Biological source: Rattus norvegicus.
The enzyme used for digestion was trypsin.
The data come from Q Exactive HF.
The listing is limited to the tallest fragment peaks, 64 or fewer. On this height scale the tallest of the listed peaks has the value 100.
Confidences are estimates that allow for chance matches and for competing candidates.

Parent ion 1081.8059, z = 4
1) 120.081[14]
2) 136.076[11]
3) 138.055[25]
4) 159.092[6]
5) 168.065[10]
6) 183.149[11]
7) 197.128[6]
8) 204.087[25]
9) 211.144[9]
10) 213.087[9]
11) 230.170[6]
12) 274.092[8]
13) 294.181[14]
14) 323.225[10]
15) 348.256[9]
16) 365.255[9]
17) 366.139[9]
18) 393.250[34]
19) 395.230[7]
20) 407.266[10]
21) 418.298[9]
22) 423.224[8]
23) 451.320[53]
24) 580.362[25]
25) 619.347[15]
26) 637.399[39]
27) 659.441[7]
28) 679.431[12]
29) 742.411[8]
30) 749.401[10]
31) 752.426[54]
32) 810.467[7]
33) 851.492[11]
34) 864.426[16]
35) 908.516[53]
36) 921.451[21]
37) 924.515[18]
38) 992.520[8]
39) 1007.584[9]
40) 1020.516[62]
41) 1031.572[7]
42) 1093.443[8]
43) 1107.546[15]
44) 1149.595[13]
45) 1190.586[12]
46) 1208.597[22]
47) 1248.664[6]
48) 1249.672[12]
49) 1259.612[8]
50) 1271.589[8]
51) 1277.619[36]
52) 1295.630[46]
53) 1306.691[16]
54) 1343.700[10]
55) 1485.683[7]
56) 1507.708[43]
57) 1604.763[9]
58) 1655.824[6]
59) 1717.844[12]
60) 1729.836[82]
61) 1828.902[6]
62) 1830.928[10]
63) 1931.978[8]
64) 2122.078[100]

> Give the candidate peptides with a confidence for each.
* [TMTpro]-DSLEDGVSTSPDPILTLSAPPVVPGFC[Carbamidomethyl]C[Carbamidomethyl]TVGVDWK[TMTpro], probability 99%

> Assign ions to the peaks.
[(451.32, "y1"), (637.40, "y2"), (752.43, "y3"), (851.49, "y4"), (908.52, "y5"), (1007.58, "y6"), (1729.84, "y12"), (1828.90, "y13"), (2122.08, "y16"), (749.40, "b4"), (864.43, "b5"), (921.45, "b6"), (1020.52, "b7"), (1107.55, "b8"), (1208.60, "b9"), (1295.63, "b10"), (1507.71, "b12"), (1604.76, "b13"), (1717.84, "b14"), (1830.93, "b15"), (1931.98, "b16"), (1190.59, "b9-H2O"), (1277.62, "b10-H2O"), (992.52, "a7"), (183.15, "internal PI-CO"), (197.13, "internal PV"), (211.14, "internal PI"), (213.09, "internal PD"), (294.18, "internal PPV"), (393.25, "internal PPVV"), (423.22, "internal PDPI"), (120.08, "Imm-F"), (159.09, "Imm-W")]

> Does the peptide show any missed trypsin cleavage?
None were missed.

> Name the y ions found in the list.
y1, y2, y3, y4, y5, y6, y12, y13 and y16.

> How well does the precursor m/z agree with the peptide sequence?
The calculated value is m/z 1081.8058, and the resulting error is +0.1 ppm.